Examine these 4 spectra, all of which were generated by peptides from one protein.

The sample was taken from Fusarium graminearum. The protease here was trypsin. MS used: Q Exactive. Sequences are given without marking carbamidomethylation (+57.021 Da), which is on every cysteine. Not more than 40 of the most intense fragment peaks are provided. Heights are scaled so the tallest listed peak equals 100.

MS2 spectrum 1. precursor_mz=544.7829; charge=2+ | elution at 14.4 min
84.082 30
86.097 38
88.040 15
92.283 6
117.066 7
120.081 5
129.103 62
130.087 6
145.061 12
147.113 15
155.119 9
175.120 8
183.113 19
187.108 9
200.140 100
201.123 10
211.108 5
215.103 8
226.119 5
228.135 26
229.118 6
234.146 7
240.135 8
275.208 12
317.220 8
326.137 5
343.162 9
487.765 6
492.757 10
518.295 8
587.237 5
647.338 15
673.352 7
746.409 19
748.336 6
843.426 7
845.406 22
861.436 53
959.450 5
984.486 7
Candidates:
* NLDVEDQKK (very high, 99%)
Identified fragments: 200.140 -> a2, 129.103 -> y1-18, 861.436 -> y7, 86.097 -> immonium L/I, 84.082 -> immonium K-17, 228.135 -> b2, 746.409 -> y6, 88.040 -> immonium D, 647.338 -> y5, 147.113 -> y1, 275.208 -> y2, 201.123 -> int. LD-28, 187.108 -> int. DV-28, 343.162 -> b3, 518.295 -> y4, 215.103 -> int. DV, 843.426 -> y7-18, 229.118 -> int. LD, 130.087 -> y1-17, 487.765 -> y8^2+, 211.108 -> b2-17, 326.137 -> b3-17

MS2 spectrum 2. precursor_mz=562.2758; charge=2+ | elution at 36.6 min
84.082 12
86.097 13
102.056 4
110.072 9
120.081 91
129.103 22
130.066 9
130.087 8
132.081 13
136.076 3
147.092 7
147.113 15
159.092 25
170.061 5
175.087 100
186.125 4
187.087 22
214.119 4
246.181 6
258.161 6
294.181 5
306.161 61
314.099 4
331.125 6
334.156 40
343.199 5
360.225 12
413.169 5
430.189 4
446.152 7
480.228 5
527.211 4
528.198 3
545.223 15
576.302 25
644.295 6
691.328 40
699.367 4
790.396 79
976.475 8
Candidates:
* FWVDSENVK (very high, 99%)
Identified fragments: 120.081 -> immonium F, 790.396 -> y7, 306.161 -> a2, 691.328 -> y6, 334.156 -> b2, 159.092 -> immonium W, 576.302 -> y5, 129.103 -> y1-18, 147.113 -> y1, 360.225 -> y3, 84.082 -> immonium K-17, 976.475 -> y8, 130.087 -> y1-17, 446.152 -> int. DSEN, 331.125 -> int. SEN, 246.181 -> y2, 343.199 -> y3-17, 480.228 -> y8-17^2+, 102.056 -> immonium E, 186.125 -> int. NV-28, 214.119 -> int. NV

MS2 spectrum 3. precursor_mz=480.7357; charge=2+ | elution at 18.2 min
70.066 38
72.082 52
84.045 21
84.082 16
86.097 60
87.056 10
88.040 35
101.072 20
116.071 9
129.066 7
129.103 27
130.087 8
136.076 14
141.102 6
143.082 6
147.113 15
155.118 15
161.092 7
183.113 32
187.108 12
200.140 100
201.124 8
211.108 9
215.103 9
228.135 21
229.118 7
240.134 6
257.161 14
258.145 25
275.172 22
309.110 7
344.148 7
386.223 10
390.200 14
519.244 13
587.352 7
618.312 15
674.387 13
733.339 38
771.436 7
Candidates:
* NLDVEDQK (very high, 99%)
Identified fragments: 200.140 -> a2, 86.097 -> immonium L/I, 72.082 -> immonium V, 733.339 -> y6, 88.040 -> immonium D, 129.103 -> y1-18, 258.145 -> y2-17, 275.172 -> y2, 228.135 -> b2, 84.045 -> immonium E-18, 101.072 -> immonium Q, 84.082 -> immonium K-17, 618.312 -> y5, 147.113 -> y1, 257.161 -> y2-18, 390.200 -> y3, 519.244 -> y4, 187.108 -> int. DV-28, 87.056 -> a1, 211.108 -> b2-17, 215.103 -> int. DV, 130.087 -> y1-17, 201.124 -> int. LD-28, 344.148 -> int. DVE, 229.118 -> int. LD

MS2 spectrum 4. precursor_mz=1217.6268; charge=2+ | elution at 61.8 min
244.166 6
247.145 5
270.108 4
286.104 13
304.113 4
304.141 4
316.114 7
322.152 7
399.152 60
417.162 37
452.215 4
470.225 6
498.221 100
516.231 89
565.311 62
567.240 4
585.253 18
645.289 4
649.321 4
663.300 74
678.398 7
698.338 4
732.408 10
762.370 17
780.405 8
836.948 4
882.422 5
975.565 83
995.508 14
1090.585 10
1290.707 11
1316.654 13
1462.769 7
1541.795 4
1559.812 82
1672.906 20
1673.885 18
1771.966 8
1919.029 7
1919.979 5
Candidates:
* [+42.0106]-ASDTVFVLPGDSIDPSLIPSHPK (very high, 99%)
Identified fragments: 498.221 -> b5-18, 516.231 -> b5, 975.565 -> y9, 1559.812 -> y15, 663.300 -> b6, 565.311 -> y5, 399.152 -> b4-18, 417.162 -> b4, 1672.906 -> y16, 585.253 -> int. PGDSID, 762.370 -> b7, 286.104 -> int. SDT-18, 1290.707 -> y12, 1090.585 -> y10, 1771.966 -> y17, 780.405 -> y15^2+, 322.152 -> int. PSH, 678.398 -> y6, 1919.029 -> y18, 1462.769 -> y14, 316.114 -> b3, 244.166 -> y2, 470.225 -> int. PGDSI, 247.145 -> int. VF, 836.948 -> y16^2+, 270.108 -> int. PGD, 645.289 -> b6-18, 1541.795 -> y15-18, 304.113 -> int. SDT, 304.141 -> int. PSH-18

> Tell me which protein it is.
Ribosomal RNA-processing protein 40 (FUG_LOCUS55240, A0A4U9F230, Gibberella zeae).

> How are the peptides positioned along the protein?
ASDTVFVLPGDSIDPSLIPSHPK (51-73), FWVDSENVK (252-260), NLDVEDQK (276-283), NLDVEDQKK (276-284).

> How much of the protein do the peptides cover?
14% of the sequence (41 out of 294 residues).